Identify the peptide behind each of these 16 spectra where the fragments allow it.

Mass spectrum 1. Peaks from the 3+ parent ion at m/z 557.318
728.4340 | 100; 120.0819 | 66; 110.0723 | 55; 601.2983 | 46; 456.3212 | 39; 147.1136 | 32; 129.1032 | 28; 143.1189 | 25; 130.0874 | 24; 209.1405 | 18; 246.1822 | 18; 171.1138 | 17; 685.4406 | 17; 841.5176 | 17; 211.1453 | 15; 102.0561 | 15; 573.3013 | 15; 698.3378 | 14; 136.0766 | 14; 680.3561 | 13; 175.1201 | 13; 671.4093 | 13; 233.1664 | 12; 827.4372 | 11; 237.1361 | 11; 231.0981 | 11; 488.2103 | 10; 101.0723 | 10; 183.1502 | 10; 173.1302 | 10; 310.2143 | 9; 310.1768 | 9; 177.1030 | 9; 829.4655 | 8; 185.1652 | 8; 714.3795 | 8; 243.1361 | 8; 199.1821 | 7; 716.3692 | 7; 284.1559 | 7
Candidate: VAN[Deamidated]SITELIGNTPIVK, probability 85%
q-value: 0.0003
Assignments:
728.4340 | 100 "y7"; 120.0819 | 66 "n/a"; 110.0723 | 55 "n/a"; 601.2983 | 46 "n/a"; 456.3212 | 39 "y4"; 147.1136 | 32 "y1"; 129.1032 | 28 "y1-H2O"; 143.1189 | 25 "a2"; 130.0874 | 24 "y1-NH3"; 209.1405 | 18 "n/a"; 246.1822 | 18 "y2"; 171.1138 | 17 "b2"; 685.4406 | 17 "n/a"; 841.5176 | 17 "y8"; 211.1453 | 15 "n/a"; 102.0561 | 15 "imm(E)"; 573.3013 | 15 "n/a"; 698.3378 | 14 "b7-H2O"; 136.0766 | 14 "n/a"; 680.3561 | 13 "n/a"; 175.1201 | 13 "n/a"; 671.4093 | 13 "y6"; 233.1664 | 12 "n/a"; 827.4372 | 11 "n/a"; 237.1361 | 11 "n/a"; 231.0981 | 11 "n/a"; 488.2103 | 10 "n/a"; 101.0723 | 10 "n/a"; 183.1502 | 10 "n/a"; 173.1302 | 10 "n/a"; 310.2143 | 9 "internal PIV"; 310.1768 | 9 "n/a"; 177.1030 | 9 "n/a"; 829.4655 | 8 "n/a"; 185.1652 | 8 "n/a"; 714.3795 | 8 "n/a"; 243.1361 | 8 "n/a"; 199.1821 | 7 "n/a"; 716.3692 | 7 "n/a"; 284.1559 | 7 "n/a"

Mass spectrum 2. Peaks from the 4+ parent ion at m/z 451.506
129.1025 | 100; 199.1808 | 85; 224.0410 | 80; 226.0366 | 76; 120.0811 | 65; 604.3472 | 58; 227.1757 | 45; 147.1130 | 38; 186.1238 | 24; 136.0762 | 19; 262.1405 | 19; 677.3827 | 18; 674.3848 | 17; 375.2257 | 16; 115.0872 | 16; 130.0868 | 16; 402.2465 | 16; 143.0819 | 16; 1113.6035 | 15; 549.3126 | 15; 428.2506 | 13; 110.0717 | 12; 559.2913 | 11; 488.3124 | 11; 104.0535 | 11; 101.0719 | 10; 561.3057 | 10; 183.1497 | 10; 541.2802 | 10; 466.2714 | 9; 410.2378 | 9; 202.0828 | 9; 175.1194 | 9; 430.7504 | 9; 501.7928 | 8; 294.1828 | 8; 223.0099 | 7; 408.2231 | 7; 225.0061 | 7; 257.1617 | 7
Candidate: IINSMLQAAAGKPVNFK as its M+1 isotope, probability 99%
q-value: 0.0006
Assignments:
129.1025 | 100 "y1-H2O"; 199.1808 | 85 "a2"; 224.0410 | 80 "n/a"; 226.0366 | 76 "n/a"; 120.0811 | 65 "imm(F)"; 604.3472 | 58 "y5"; 227.1757 | 45 "b2"; 147.1130 | 38 "y1"; 186.1238 | 24 "internal GK"; 136.0762 | 19 "n/a"; 262.1405 | 19 "n/a"; 677.3827 | 18 "n/a"; 674.3848 | 17 "n/a"; 375.2257 | 16 "n/a"; 115.0872 | 16 "internal AA-CO"; 130.0868 | 16 "y1-NH3"; 402.2465 | 16 "n/a"; 143.0819 | 16 "internal AA"; 1113.6035 | 15 "y11-NH3"; 549.3126 | 15 "n/a"; 428.2506 | 13 "b4"; 110.0717 | 12 "n/a"; 559.2913 | 11 "b5"; 488.3124 | 11 "n/a"; 104.0535 | 11 "imm(M)"; 101.0719 | 10 "imm(Q)"; 561.3057 | 10 "n/a"; 183.1497 | 10 "n/a"; 541.2802 | 10 "b5-H2O"; 466.2714 | 9 "y9²⁺"; 410.2378 | 9 "b4-H2O"; 202.0828 | 9 "internal NS"; 175.1194 | 9 "n/a"; 430.7504 | 9 "y8²⁺"; 501.7928 | 8 "y10²⁺"; 294.1828 | 8 "y2"; 223.0099 | 7 "n/a"; 408.2231 | 7 "y3"; 225.0061 | 7 "n/a"; 257.1617 | 7 "internal AGK"

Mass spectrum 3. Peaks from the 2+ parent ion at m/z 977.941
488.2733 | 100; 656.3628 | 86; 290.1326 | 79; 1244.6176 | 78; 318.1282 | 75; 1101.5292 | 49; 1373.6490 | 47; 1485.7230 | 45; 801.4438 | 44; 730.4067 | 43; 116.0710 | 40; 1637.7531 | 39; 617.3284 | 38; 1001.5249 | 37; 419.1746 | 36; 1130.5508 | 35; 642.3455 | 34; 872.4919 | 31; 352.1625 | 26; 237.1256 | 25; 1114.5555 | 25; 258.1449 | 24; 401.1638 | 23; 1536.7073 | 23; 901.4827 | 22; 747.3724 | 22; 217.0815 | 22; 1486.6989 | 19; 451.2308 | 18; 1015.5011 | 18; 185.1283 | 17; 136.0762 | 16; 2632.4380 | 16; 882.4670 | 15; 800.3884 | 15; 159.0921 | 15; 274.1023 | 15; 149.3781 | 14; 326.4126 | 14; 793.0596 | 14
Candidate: none found

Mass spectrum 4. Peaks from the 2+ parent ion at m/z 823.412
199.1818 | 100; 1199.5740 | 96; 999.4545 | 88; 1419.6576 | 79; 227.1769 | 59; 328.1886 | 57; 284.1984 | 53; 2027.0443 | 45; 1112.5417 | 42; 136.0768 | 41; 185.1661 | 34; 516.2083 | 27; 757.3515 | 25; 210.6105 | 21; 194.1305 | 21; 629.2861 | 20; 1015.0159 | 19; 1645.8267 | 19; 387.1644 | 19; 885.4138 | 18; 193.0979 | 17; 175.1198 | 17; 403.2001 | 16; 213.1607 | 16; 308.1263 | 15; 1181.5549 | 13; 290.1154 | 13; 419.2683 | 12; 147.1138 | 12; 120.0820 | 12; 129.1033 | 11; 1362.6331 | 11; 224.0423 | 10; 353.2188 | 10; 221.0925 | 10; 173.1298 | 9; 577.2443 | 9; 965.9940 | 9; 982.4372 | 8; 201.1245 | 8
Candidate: LLGYSINQQIEN[Ammonia-loss]DR, probability 75%
Assignments:
199.1818 | 100 "a2"; 1199.5740 | 96 "y10"; 999.4545 | 88 "y8"; 1419.6576 | 79 "y12"; 227.1769 | 59 "b2"; 328.1886 | 57 "n/a"; 284.1984 | 53 "b3"; 2027.0443 | 45 "n/a"; 1112.5417 | 42 "y9"; 136.0768 | 41 "imm(Y)"; 185.1661 | 34 "n/a"; 516.2083 | 27 "y4"; 757.3515 | 25 "y6"; 210.6105 | 21 "n/a"; 194.1305 | 21 "n/a"; 629.2861 | 20 "y5"; 1015.0159 | 19 "n/a"; 1645.8267 | 19 "p"; 387.1644 | 19 "y3"; 885.4138 | 18 "y7"; 193.0979 | 17 "internal GY-CO"; 175.1198 | 17 "y1"; 403.2001 | 16 "n/a"; 213.1607 | 16 "n/a"; 308.1263 | 15 "internal GYS"; 1181.5549 | 13 "y10-H2O"; 290.1154 | 13 "internal GYS-H2O"; 419.2683 | 12 "n/a"; 147.1138 | 12 "n/a"; 120.0820 | 12 "n/a"; 129.1033 | 11 "n/a"; 1362.6331 | 11 "y11"; 224.0423 | 10 "n/a"; 353.2188 | 10 "n/a"; 221.0925 | 10 "internal GY"; 173.1298 | 9 "internal SI-CO"; 577.2443 | 9 "n/a"; 965.9940 | 9 "n/a"; 982.4372 | 8 "n/a"; 201.1245 | 8 "internal SI"

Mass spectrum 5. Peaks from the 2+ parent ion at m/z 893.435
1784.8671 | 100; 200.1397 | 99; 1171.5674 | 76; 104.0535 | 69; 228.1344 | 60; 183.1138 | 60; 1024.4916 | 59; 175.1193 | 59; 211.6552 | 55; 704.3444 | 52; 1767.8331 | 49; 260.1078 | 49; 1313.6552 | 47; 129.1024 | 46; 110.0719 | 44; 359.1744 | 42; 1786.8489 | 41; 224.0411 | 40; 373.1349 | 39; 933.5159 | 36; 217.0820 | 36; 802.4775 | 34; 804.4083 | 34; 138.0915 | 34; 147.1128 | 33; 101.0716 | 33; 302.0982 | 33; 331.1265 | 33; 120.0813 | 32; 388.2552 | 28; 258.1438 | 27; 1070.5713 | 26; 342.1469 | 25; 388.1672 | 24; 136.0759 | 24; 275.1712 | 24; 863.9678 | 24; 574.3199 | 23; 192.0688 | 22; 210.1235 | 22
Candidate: DGEAVNEHMIINSISR as its M+1 isotope, probability 90%
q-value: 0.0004
Assignments:
1784.8671 | 100 "p"; 200.1397 | 99 "n/a"; 1171.5674 | 76 "n/a"; 104.0535 | 69 "imm(M)"; 228.1344 | 60 "n/a"; 183.1138 | 60 "n/a"; 1024.4916 | 59 "n/a"; 175.1193 | 59 "y1"; 211.6552 | 55 "n/a"; 704.3444 | 52 "n/a"; 1767.8331 | 49 "n/a"; 260.1078 | 49 "n/a"; 1313.6552 | 47 "y11"; 129.1024 | 46 "n/a"; 110.0719 | 44 "imm(H)"; 359.1744 | 42 "n/a"; 1786.8489 | 41 "n/a"; 224.0411 | 40 "n/a"; 373.1349 | 39 "b4"; 933.5159 | 36 "y8"; 217.0820 | 36 "n/a"; 802.4775 | 34 "y7"; 804.4083 | 34 "n/a"; 138.0915 | 34 "n/a"; 147.1128 | 33 "n/a"; 101.0716 | 33 "n/a"; 302.0982 | 33 "b3"; 331.1265 | 33 "n/a"; 120.0813 | 32 "n/a"; 388.2552 | 28 "n/a"; 258.1438 | 27 "n/a"; 1070.5713 | 26 "y9"; 342.1469 | 25 "n/a"; 388.1672 | 24 "n/a"; 136.0759 | 24 "n/a"; 275.1712 | 24 "n/a"; 863.9678 | 24 "n/a"; 574.3199 | 23 "n/a"; 192.0688 | 22 "n/a"; 210.1235 | 22 "n/a"
Apparently also in the isolation window: QVMQQFGYTEADLQK/2 at m/z 893.43, with y1 147.11, b2 228.13, y2 275.17, b3 359.17, y3 388.26, y5 574.32, y7 804.41, y9 1024.49, y10 1171.57

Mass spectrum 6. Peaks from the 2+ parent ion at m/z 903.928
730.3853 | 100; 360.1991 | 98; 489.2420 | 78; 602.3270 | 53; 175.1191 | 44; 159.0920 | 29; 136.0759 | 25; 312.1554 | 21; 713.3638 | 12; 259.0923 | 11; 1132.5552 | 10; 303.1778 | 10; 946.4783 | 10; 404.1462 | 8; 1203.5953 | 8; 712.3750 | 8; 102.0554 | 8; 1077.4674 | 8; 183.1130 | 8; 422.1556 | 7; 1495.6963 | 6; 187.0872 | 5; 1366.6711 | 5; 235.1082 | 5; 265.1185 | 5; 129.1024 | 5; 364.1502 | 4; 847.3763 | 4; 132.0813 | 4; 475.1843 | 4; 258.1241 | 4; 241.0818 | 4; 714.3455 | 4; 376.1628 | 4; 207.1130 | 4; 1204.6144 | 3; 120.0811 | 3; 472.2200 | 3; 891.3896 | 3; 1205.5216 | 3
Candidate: unknown

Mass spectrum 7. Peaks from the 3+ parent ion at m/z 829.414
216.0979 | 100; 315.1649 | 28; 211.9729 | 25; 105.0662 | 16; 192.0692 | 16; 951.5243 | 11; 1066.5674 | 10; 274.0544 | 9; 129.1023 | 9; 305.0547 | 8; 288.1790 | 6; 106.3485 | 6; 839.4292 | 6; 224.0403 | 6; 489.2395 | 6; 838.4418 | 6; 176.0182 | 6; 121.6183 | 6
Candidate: SQVFSTAADNQTAVDIHVLQGER, probability 90%
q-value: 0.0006
Assignments:
216.0979 | 100 "b2"; 315.1649 | 28 "b3"; 211.9729 | 25 "n/a"; 105.0662 | 16 "n/a"; 192.0692 | 16 "n/a"; 951.5243 | 11 "y8"; 1066.5674 | 10 "y9"; 274.0544 | 9 "n/a"; 129.1023 | 9 "n/a"; 305.0547 | 8 "n/a"; 288.1790 | 6 "n/a"; 106.3485 | 6 "n/a"; 839.4292 | 6 "y15-NH3²⁺"; 224.0403 | 6 "n/a"; 489.2395 | 6 "y4"; 838.4418 | 6 "y7"; 176.0182 | 6 "n/a"; 121.6183 | 6 "n/a"

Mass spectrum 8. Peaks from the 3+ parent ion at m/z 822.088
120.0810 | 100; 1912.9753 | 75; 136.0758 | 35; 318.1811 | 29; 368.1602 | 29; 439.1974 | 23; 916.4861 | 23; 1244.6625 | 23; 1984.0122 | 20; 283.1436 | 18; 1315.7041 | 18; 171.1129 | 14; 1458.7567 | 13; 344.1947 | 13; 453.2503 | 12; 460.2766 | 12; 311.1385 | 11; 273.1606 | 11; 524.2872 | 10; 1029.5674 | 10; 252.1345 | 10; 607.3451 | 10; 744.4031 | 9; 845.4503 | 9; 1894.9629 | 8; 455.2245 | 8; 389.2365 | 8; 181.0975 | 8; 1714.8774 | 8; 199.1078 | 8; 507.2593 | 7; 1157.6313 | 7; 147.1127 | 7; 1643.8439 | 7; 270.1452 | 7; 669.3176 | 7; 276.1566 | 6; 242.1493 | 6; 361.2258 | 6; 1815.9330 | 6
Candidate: LGFYAPTAGQE[Methyl]ASQIATHFALEK, probability 90%
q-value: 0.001
Assignments:
120.0810 | 100 "imm(F)"; 1912.9753 | 75 "y18"; 136.0758 | 35 "imm(Y)"; 318.1811 | 29 "b3"; 368.1602 | 29 "internal GFY"; 439.1974 | 23 "internal GFYA"; 916.4861 | 23 "y8"; 1244.6625 | 23 "y11"; 1984.0122 | 20 "y19"; 283.1436 | 18 "internal FY-CO"; 1315.7041 | 18 "y12"; 171.1129 | 14 "b2"; 1458.7567 | 13 "y13"; 344.1947 | 13 "n/a"; 453.2503 | 12 "n/a"; 460.2766 | 12 "y4"; 311.1385 | 11 "internal FY"; 273.1606 | 11 "n/a"; 524.2872 | 10 "n/a"; 1029.5674 | 10 "y9"; 252.1345 | 10 "internal APT-H2O"; 607.3451 | 10 "y5"; 744.4031 | 9 "y6"; 845.4503 | 9 "y7"; 1894.9629 | 8 "y18-H2O"; 455.2245 | 8 "internal PTAGQ"; 389.2365 | 8 "y3"; 181.0975 | 8 "internal PT-H2O"; 1714.8774 | 8 "y16"; 199.1078 | 8 "internal PT"; 507.2593 | 7 "n/a"; 1157.6313 | 7 "y10"; 147.1127 | 7 "y1"; 1643.8439 | 7 "y15"; 270.1452 | 7 "internal APT"; 669.3176 | 7 "n/a"; 276.1566 | 6 "y2"; 242.1493 | 6 "internal QI"; 361.2258 | 6 "n/a"; 1815.9330 | 6 "y17"

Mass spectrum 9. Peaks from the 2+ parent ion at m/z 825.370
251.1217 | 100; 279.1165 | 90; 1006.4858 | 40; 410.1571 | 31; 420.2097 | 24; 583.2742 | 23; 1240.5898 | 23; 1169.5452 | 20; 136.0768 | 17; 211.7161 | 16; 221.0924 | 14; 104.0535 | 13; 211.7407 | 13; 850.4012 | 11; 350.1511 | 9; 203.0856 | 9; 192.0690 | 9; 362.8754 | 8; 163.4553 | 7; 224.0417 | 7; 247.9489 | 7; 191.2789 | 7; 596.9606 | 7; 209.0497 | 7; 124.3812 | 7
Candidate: MFMAYGVN[Ammonia-loss]AVYGTDK, probability 70%
Assignments:
251.1217 | 100 "a2"; 279.1165 | 90 "b2"; 1006.4858 | 40 "y10"; 410.1571 | 31 "b3"; 420.2097 | 24 "y4"; 583.2742 | 23 "y5"; 1240.5898 | 23 "y12"; 1169.5452 | 20 "y11"; 136.0768 | 17 "imm(Y)"; 211.7161 | 16 "n/a"; 221.0924 | 14 "internal YG"; 104.0535 | 13 "imm(M)"; 211.7407 | 13 "n/a"; 850.4012 | 11 "y8"; 350.1511 | 9 "internal FMA"; 203.0856 | 9 "internal MA"; 192.0690 | 9 "n/a"; 362.8754 | 8 "n/a"; 163.4553 | 7 "n/a"; 224.0417 | 7 "n/a"; 247.9489 | 7 "n/a"; 191.2789 | 7 "n/a"; 596.9606 | 7 "n/a"; 209.0497 | 7 "n/a"; 124.3812 | 7 "n/a"

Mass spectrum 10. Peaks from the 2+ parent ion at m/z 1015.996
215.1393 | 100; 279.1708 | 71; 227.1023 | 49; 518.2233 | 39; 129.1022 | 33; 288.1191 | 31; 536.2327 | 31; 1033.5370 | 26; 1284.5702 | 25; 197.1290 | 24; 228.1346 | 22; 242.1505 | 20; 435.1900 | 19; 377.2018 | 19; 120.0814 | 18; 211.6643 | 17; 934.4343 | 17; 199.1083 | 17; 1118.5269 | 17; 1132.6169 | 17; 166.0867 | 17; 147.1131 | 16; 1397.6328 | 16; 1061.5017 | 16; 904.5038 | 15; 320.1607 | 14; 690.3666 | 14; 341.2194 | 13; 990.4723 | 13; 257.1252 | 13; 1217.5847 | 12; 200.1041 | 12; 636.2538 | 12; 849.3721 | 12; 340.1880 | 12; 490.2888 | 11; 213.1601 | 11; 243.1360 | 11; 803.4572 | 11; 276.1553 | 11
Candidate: TGEFTP[+15.9949]YANC[+71.0371]ILQAGVLF, probability 30%
Assignments:
215.1393 | 100 "n/a"; 279.1708 | 71 "y2"; 227.1023 | 49 "n/a"; 518.2233 | 39 "b5-H2O"; 129.1022 | 33 "n/a"; 288.1191 | 31 "b3"; 536.2327 | 31 "b5"; 1033.5370 | 26 "n/a"; 1284.5702 | 25 "b11"; 197.1290 | 24 "n/a"; 228.1346 | 22 "internal AGV"; 242.1505 | 20 "n/a"; 435.1900 | 19 "b4"; 377.2018 | 19 "n/a"; 120.0814 | 18 "imm(F)"; 211.6643 | 17 "n/a"; 934.4343 | 17 "n/a"; 199.1083 | 17 "n/a"; 1118.5269 | 17 "n/a"; 1132.6169 | 17 "n/a"; 166.0867 | 17 "y1"; 147.1131 | 16 "n/a"; 1397.6328 | 16 "b12"; 1061.5017 | 16 "n/a"; 904.5038 | 15 "n/a"; 320.1607 | 14 "n/a"; 690.3666 | 14 "n/a"; 341.2194 | 13 "internal AGVL"; 990.4723 | 13 "n/a"; 257.1252 | 13 "internal QAG"; 1217.5847 | 12 "n/a"; 200.1041 | 12 "n/a"; 636.2538 | 12 "n/a"; 849.3721 | 12 "n/a"; 340.1880 | 12 "n/a"; 490.2888 | 11 "n/a"; 213.1601 | 11 "n/a"; 243.1360 | 11 "n/a"; 803.4572 | 11 "n/a"; 276.1553 | 11 "n/a"

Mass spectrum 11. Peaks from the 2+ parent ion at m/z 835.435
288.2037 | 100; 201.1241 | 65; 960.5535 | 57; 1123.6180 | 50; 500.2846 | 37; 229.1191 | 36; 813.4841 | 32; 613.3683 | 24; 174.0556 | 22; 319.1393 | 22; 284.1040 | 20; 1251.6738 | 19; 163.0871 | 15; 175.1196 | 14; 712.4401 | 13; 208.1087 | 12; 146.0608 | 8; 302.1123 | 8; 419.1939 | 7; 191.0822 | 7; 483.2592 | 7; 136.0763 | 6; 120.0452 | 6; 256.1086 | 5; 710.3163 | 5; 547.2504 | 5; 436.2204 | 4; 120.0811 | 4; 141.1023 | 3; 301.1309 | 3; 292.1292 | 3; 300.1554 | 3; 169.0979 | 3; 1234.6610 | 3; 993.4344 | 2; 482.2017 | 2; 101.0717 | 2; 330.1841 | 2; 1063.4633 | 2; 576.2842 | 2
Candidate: DIW[Trp->Kynurenin]QYFTVLPDIR, probability 90%
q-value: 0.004
Assignments:
288.2037 | 100 "y2"; 201.1241 | 65 "a2"; 960.5535 | 57 "y8"; 1123.6180 | 50 "y9"; 500.2846 | 37 "y4"; 229.1191 | 36 "b2"; 813.4841 | 32 "y7"; 613.3683 | 24 "y5"; 174.0556 | 22 "n/a"; 319.1393 | 22 "internal W[Trp->Kynurenin]Q"; 284.1040 | 20 "n/a"; 1251.6738 | 19 "y10"; 163.0871 | 15 "n/a"; 175.1196 | 14 "y1"; 712.4401 | 13 "y6"; 208.1087 | 12 "n/a"; 146.0608 | 8 "n/a"; 302.1123 | 8 "n/a"; 419.1939 | 7 "b3"; 191.0822 | 7 "n/a"; 483.2592 | 7 "y4-NH3"; 136.0763 | 6 "imm(Y)"; 120.0452 | 6 "n/a"; 256.1086 | 5 "n/a"; 710.3163 | 5 "b5"; 547.2504 | 5 "b4"; 436.2204 | 4 "n/a"; 120.0811 | 4 "imm(F)"; 141.1023 | 3 "n/a"; 301.1309 | 3 "n/a"; 292.1292 | 3 "internal QY"; 300.1554 | 3 "n/a"; 169.0979 | 3 "n/a"; 1234.6610 | 3 "y10-NH3"; 993.4344 | 2 "n/a"; 482.2017 | 2 "internal W[Trp->Kynurenin]QY"; 101.0717 | 2 "imm(Q)"; 330.1841 | 2 "n/a"; 1063.4633 | 2 "n/a"; 576.2842 | 2 "n/a"

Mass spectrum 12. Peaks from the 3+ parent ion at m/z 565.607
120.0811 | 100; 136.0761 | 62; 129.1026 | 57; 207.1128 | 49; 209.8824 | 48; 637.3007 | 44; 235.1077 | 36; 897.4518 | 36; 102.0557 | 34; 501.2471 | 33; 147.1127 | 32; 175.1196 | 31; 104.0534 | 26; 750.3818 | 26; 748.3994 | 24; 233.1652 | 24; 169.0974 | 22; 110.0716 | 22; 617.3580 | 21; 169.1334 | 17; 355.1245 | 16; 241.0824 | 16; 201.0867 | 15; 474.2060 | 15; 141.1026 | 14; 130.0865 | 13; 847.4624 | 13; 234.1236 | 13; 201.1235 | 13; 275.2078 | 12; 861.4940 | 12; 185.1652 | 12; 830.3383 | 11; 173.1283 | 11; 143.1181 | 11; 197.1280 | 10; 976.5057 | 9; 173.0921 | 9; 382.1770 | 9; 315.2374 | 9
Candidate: QENFAEEVMN[Deamidated]QVKK, probability 65%; or QENFAEEVMNQ[Deamidated]VKK, probability 20%
Assignments (top candidate):
120.0811 | 100 "imm(F)"; 136.0761 | 62 "n/a"; 129.1026 | 57 "y1-H2O"; 207.1128 | 49 "n/a"; 209.8824 | 48 "n/a"; 637.3007 | 44 "n/a"; 235.1077 | 36 "n/a"; 897.4518 | 36 "n/a"; 102.0557 | 34 "imm(E)"; 501.2471 | 33 "n/a"; 147.1127 | 32 "y1"; 175.1196 | 31 "n/a"; 104.0534 | 26 "imm(M)"; 750.3818 | 26 "n/a"; 748.3994 | 24 "y6"; 233.1652 | 24 "n/a"; 169.0974 | 22 "n/a"; 110.0716 | 22 "n/a"; 617.3580 | 21 "y5"; 169.1334 | 17 "n/a"; 355.1245 | 16 "b3-NH3"; 241.0824 | 16 "b2-NH3"; 201.0867 | 15 "n/a"; 474.2060 | 15 "n/a"; 141.1026 | 14 "n/a"; 130.0865 | 13 "y1-NH3"; 847.4624 | 13 "y7"; 234.1236 | 13 "n/a"; 201.1235 | 13 "n/a"; 275.2078 | 12 "y2"; 861.4940 | 12 "n/a"; 185.1652 | 12 "n/a"; 830.3383 | 11 "b7-H2O"; 173.1283 | 11 "n/a"; 143.1181 | 11 "n/a"; 197.1280 | 10 "n/a"; 976.5057 | 9 "y8"; 173.0921 | 9 "n/a"; 382.1770 | 9 "n/a"; 315.2374 | 9 "n/a"

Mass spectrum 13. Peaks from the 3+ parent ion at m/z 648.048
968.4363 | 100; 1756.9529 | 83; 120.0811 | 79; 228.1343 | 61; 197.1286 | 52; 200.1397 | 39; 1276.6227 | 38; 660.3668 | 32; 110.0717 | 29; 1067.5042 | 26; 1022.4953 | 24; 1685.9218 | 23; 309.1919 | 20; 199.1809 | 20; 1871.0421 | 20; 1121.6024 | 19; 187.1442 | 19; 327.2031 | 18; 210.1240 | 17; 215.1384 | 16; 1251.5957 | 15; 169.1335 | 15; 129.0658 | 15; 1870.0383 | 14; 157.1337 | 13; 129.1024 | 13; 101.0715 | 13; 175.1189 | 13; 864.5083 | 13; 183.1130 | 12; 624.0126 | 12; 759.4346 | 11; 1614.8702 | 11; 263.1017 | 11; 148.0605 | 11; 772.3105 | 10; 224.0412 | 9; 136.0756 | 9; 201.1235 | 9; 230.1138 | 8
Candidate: not identified

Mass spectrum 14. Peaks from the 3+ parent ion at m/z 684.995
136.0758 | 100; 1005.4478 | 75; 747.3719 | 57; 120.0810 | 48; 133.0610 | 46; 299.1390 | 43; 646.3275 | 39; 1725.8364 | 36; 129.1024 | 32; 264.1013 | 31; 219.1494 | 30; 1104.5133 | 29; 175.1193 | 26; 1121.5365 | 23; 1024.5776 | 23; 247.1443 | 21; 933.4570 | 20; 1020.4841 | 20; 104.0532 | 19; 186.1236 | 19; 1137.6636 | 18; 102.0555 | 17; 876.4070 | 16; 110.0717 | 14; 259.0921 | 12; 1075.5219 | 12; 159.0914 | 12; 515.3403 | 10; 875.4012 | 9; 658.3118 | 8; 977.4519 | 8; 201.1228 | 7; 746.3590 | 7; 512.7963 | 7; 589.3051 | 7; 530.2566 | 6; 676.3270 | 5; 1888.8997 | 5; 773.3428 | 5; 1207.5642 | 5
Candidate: no peptide assigned

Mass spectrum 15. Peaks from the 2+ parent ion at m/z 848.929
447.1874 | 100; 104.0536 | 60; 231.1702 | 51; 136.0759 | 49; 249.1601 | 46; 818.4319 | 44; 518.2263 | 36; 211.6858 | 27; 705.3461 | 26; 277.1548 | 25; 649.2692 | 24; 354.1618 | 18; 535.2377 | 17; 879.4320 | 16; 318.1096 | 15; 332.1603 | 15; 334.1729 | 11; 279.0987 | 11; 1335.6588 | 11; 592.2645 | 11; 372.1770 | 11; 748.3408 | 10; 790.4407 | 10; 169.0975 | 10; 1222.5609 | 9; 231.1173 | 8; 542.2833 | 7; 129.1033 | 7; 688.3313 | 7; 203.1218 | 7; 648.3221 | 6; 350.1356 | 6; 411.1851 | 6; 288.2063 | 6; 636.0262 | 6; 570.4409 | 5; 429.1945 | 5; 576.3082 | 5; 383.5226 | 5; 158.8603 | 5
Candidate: YIEELGLPAYDAMVL, probability 99%
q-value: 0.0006
Assignments:
447.1874 | 100 "internal PAYD"; 104.0536 | 60 "imm(M)"; 231.1702 | 51 "y2"; 136.0759 | 49 "imm(Y)"; 249.1601 | 46 "a2"; 818.4319 | 44 "b7"; 518.2263 | 36 "internal PAYDA"; 211.6858 | 27 "n/a"; 705.3461 | 26 "b6"; 277.1548 | 25 "b2"; 649.2692 | 24 "internal PAYDAM"; 354.1618 | 18 "n/a"; 535.2377 | 17 "b4"; 879.4320 | 16 "y8"; 318.1096 | 15 "internal DAM"; 332.1603 | 15 "internal PAY"; 334.1729 | 11 "n/a"; 279.0987 | 11 "internal YD"; 1335.6588 | 11 "b12"; 592.2645 | 11 "n/a"; 372.1770 | 11 "internal IEE"; 748.3408 | 10 "n/a"; 790.4407 | 10 "a7"; 169.0975 | 10 "internal PA"; 1222.5609 | 9 "n/a"; 231.1173 | 8 "internal MV"; 542.2833 | 7 "n/a"; 129.1033 | 7 "n/a"; 688.3313 | 7 "n/a"; 203.1218 | 7 "internal MV-CO"; 648.3221 | 6 "b5"; 350.1356 | 6 "internal AYD"; 411.1851 | 6 "n/a"; 288.2063 | 6 "n/a"; 636.0262 | 6 "n/a"; 570.4409 | 5 "n/a"; 429.1945 | 5 "n/a"; 576.3082 | 5 "n/a"; 383.5226 | 5 "n/a"; 158.8603 | 5 "n/a"

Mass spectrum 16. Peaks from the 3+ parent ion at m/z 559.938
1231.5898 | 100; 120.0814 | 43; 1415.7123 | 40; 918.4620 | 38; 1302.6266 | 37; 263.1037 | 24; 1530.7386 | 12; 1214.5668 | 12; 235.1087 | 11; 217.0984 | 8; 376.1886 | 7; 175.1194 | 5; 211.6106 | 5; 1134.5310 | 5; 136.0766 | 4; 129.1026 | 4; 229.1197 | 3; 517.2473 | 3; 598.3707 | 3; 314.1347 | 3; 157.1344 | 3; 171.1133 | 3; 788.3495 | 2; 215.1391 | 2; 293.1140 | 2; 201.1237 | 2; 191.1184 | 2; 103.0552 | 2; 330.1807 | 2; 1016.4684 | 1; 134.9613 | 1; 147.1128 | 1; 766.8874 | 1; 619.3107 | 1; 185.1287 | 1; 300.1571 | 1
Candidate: FDLAPTDLGENC[+71.0371]RR, probability 90%
Assignments:
1231.5898 | 100 "y10"; 120.0814 | 43 "imm(F)"; 1415.7123 | 40 "y12"; 918.4620 | 38 "y7"; 1302.6266 | 37 "y11"; 263.1037 | 24 "b2"; 1530.7386 | 12 "y13"; 1214.5668 | 12 "y10-NH3"; 235.1087 | 11 "a2"; 217.0984 | 8 "n/a"; 376.1886 | 7 "b3"; 175.1194 | 5 "y1"; 211.6106 | 5 "n/a"; 1134.5310 | 5 "y9"; 136.0766 | 4 "n/a"; 129.1026 | 4 "n/a"; 229.1197 | 3 "internal DL"; 517.2473 | 3 "y8²⁺"; 598.3707 | 3 "n/a"; 314.1347 | 3 "internal PTD"; 157.1344 | 3 "internal LA-CO"; 171.1133 | 3 "internal LG"; 788.3495 | 2 "y6-NH3"; 215.1391 | 2 "n/a"; 293.1140 | 2 "n/a"; 201.1237 | 2 "internal DL-CO"; 191.1184 | 2 "n/a"; 103.0552 | 2 "n/a"; 330.1807 | 2 "n/a"; 1016.4684 | 1 "y8-NH3"; 134.9613 | 1 "n/a"; 147.1128 | 1 "n/a"; 766.8874 | 1 "n/a"; 619.3107 | 1 "y4"; 185.1287 | 1 "internal LA"; 300.1571 | 1 "internal DLA"

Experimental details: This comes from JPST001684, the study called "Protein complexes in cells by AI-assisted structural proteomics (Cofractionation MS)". Biological source: Bacillus subtilis subsp. subtilis str. 168. Digestion protease: trypsin. Recorded on Q Exactive.